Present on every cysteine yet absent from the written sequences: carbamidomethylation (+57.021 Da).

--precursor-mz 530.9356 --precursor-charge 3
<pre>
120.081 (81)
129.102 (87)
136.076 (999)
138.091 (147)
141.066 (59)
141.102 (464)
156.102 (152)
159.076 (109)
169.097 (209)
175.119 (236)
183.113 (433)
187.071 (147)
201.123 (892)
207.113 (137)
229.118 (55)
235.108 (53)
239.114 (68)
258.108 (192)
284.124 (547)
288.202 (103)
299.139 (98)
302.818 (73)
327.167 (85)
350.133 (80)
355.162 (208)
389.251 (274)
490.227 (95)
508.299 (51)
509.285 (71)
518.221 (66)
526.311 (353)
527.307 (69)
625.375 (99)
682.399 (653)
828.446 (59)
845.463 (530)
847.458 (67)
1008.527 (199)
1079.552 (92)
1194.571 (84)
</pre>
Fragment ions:
m/z 175.119: y1 +R
m/z 288.202: y2 +L
m/z 389.251: y3 +T
m/z 526.311: y4 +H
m/z 625.375: y5 +V
m/z 682.399: y6 +G
m/z 845.463: y7 +Y
m/z 1008.527: y8 +Y
m/z 1079.552: y9 +A
m/z 229.118: b2 +EV
m/z 508.299: y4-H2O
m/z 509.285: y4-NH3
m/z 828.446: y7-NH3
m/z 201.123: a2
m/z 141.102: internal-PA-CO
m/z 159.076: internal-AD-CO
m/z 169.097: internal-PA
m/z 187.071: internal-AD
m/z 207.113: internal-AY-CO
m/z 235.108: internal-AY
m/z 239.114: internal-HT
m/z 258.108: internal-ADA
m/z 284.124: internal-PAD
m/z 350.133: internal-DAY
m/z 355.162: internal-PADA
m/z 518.221: internal-PADAY
m/z 136.076: imm Y
Top hit: EVPADAYYGVHTLR - very high, 99%
Modified residues: none
Chemical formula: C72H107N19O22
Monoisotopic mass: 1589.7838 Da
Matched intensity: 82%
Cleavages seen: 10 of 13
From protein: Aspartate ammonia-lyase (aspA, B4EXE5)
Residues the ladder does not order: E1-V2, P3-D5

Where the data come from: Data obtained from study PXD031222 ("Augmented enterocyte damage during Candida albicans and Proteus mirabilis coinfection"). The study covers Candida albicans and Proteus mirabilis HI4320. Conditions of this sample: strain: HI4320; medium: KBM cell culture medium; treatment: none (unconditioned medium); time: 5 h. Enzyme used for proteolysis: trypsin. The mass spectrometer used for acquisition was Q Exactive HF.